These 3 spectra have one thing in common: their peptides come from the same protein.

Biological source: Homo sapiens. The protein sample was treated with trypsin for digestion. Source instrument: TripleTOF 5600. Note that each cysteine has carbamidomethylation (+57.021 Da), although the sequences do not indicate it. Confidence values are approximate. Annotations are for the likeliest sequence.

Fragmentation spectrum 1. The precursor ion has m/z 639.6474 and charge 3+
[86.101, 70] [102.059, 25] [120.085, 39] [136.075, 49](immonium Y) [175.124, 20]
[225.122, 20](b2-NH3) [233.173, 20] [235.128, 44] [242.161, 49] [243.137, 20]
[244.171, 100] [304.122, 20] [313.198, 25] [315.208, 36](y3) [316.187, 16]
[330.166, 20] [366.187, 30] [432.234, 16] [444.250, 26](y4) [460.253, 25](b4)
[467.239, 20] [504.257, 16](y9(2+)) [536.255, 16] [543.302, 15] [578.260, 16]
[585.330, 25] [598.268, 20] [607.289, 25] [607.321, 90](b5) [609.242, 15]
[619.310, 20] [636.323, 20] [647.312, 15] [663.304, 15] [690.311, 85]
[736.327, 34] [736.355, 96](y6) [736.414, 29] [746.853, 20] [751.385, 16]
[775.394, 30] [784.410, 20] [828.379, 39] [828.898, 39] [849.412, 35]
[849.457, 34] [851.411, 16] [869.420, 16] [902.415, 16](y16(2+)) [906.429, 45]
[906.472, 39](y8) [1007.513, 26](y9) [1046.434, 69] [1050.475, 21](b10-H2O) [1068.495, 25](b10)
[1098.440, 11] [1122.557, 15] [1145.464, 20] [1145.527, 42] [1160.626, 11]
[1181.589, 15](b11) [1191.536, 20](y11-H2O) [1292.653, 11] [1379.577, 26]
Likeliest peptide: LQAFFTSDTGLEYEAPK
Certainty: high, 99%

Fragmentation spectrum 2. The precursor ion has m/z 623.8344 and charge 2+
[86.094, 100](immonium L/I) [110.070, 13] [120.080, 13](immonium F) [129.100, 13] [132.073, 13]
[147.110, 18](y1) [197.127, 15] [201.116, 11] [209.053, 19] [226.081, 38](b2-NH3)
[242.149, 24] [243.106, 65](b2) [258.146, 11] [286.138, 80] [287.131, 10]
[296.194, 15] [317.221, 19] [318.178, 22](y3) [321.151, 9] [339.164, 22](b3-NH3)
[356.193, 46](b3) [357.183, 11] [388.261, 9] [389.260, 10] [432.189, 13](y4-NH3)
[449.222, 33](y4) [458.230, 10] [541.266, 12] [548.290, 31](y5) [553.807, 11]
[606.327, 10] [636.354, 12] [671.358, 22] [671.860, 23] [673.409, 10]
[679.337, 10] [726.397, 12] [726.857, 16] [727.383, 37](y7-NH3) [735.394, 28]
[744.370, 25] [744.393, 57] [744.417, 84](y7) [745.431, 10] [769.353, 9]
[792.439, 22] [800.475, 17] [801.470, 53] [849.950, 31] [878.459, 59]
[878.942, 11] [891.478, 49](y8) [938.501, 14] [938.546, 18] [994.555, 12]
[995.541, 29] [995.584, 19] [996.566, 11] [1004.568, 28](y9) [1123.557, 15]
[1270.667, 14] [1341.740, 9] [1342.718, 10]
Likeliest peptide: NQLFPVVMNGK
Certainty: high, 99%

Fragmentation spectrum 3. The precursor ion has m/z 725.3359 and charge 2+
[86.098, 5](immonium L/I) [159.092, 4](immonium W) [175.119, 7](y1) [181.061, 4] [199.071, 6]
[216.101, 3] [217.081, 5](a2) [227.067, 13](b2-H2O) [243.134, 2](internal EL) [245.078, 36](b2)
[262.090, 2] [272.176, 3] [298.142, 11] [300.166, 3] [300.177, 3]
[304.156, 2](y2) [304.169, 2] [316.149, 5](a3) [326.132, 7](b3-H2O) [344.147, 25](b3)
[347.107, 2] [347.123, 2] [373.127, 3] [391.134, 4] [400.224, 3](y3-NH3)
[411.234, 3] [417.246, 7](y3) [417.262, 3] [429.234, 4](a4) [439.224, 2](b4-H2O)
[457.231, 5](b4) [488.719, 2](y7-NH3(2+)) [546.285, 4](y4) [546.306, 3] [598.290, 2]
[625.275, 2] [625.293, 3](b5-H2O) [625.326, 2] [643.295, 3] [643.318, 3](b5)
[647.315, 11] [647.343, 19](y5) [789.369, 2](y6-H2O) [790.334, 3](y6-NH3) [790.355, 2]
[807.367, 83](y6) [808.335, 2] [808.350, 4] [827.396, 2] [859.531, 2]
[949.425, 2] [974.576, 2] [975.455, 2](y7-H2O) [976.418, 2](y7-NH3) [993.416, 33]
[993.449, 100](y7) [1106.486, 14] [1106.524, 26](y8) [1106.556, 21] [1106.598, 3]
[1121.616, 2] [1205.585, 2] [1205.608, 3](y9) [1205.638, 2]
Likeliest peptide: EDVLWCTELER
Certainty: high, 99%

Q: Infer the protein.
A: DNA (cytosine-5)-methyltransferase 3B (DNMT3B, Q9UBC3).

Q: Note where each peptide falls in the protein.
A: LQAFFTSDTGLEYEAPK (546-562), NQLFPVVMNGK (786-796), EDVLWCTELER (797-807).

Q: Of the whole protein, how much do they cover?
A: Coverage by residue: 39 of 853 (5%).